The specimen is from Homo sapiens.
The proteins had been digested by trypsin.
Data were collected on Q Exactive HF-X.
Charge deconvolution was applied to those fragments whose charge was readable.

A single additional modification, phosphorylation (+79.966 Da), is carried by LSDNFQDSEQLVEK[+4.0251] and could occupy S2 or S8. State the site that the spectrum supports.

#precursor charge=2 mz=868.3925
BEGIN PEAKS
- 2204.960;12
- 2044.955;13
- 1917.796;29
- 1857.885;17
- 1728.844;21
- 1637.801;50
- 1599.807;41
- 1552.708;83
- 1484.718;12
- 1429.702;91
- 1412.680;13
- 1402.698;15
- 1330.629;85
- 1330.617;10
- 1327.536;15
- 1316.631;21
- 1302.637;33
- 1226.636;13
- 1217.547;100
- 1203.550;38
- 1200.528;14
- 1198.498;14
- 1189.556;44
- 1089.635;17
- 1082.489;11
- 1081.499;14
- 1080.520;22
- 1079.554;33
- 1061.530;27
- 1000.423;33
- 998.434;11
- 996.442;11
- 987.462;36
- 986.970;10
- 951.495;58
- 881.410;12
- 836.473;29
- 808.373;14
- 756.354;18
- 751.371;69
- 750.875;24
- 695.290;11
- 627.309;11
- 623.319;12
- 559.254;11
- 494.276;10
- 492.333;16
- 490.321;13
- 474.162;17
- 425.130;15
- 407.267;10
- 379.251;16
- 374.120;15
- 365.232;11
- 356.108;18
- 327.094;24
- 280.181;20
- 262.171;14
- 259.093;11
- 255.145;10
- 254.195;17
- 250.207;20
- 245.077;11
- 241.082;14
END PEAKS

The site is S2, that is, LS[+79.9663]DNFQDSEQLVEK[+4.0251]. With the modification on S2 there is a fit to y7 at 836.473, y8 at 951.495 and y9 at 1079.554; with it on S8 there is not.

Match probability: 99%
Annotation: y8 at 951.50, y9 at 1079.55, y7 at 836.47, y2 at 280.18, y4 at 492.33, y3 at 379.25, y2-H2O at 262.17, b5-H3PO4 at 559.25